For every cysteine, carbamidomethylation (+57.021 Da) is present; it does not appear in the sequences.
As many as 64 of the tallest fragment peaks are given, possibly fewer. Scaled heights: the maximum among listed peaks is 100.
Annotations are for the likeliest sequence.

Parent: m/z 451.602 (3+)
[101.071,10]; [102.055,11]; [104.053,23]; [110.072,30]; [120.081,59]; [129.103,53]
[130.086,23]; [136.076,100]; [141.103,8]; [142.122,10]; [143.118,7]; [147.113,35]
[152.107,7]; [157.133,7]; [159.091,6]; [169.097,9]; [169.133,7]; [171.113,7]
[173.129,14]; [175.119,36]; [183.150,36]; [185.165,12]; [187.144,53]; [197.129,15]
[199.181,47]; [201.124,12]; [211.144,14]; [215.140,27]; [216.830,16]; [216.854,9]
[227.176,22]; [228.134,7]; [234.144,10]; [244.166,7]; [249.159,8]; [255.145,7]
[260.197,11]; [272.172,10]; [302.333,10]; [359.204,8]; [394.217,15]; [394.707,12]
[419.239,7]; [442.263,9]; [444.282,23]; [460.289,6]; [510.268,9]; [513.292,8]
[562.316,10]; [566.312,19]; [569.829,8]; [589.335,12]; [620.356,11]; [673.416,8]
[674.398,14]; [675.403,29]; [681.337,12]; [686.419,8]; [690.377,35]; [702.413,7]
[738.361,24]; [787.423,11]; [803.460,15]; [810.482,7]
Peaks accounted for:
110.072: H immonium
129.103: y1-H2O
130.086: y1-NH3
147.113: y1
187.144: y3^2
197.129: b2-H2O
215.140: b2
244.166: y4^2
260.197: y2
442.263: b4
513.292: y9^2
569.829: y10^2
620.356: y11^2
673.416: y6
810.482: y7
Suggested sequence: LTINTHSVNIIK
Confidence: 0.99
Also possible: none close
Modifications: none
Molecular formula: C60H105N17O18
Neutral mass: 1351.784 Da
Order taken from the database: S7-V8

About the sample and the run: Taxonomy: Giardia duodenalis assemblage B. The sample: strain: WBC6; material: trophozoites; genotype: wild type (untransfected); medium: modified TYI-S-33. The digestion used trypsin. Acquired on Q Exactive HF with HCD.